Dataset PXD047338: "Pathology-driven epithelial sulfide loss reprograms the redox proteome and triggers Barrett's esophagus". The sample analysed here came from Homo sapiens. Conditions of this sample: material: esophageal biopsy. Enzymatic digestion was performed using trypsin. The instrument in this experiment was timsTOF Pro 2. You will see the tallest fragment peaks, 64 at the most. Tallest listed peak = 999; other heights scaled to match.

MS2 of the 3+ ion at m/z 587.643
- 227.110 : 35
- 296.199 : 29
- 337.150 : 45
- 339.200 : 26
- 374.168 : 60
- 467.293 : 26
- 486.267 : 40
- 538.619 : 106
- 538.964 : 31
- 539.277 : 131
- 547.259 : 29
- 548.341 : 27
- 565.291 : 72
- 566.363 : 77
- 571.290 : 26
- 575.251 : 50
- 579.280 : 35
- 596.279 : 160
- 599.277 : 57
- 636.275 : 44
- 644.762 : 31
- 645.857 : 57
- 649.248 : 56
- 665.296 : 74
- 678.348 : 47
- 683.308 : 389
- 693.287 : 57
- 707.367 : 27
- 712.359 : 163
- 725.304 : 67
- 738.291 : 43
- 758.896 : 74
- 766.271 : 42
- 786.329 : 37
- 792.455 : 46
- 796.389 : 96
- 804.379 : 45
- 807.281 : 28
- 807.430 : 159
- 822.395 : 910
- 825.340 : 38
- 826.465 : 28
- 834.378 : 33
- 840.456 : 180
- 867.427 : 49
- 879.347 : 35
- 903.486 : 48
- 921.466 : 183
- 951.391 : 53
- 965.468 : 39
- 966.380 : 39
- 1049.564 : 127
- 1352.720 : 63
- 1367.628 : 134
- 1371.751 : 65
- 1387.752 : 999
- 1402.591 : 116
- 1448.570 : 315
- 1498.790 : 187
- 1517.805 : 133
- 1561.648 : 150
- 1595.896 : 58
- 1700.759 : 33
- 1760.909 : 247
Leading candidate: FPEPGAIKVPEQGYTK, probability 99%
Mods: none; Calculated mass: 1759.9145 Da; Matched intensity: 55%; Backbone bonds with an ion: 8 of 15; Protein's organism: Homo sapiens; Neutral mass: 1759.907 Da; Order taken from the database: G5-A6, P10-K16
Assigned peaks: internal-PGAI 339.200, b3 374.168, internal-PGAIK 467.293, y15+++ 538.619, internal-PEPGAI 565.291, internal-PGAIKV 566.363, y5-NH3 579.280, b6 599.277, y12++ 645.857, b7 712.359, y14++ 758.896, y7-H2O 804.379, y15++ 807.430, y7 822.395, b8 840.456, y8 921.466, y9 1049.564, y13 1387.752, y14-H2O 1498.790, parent 1760.909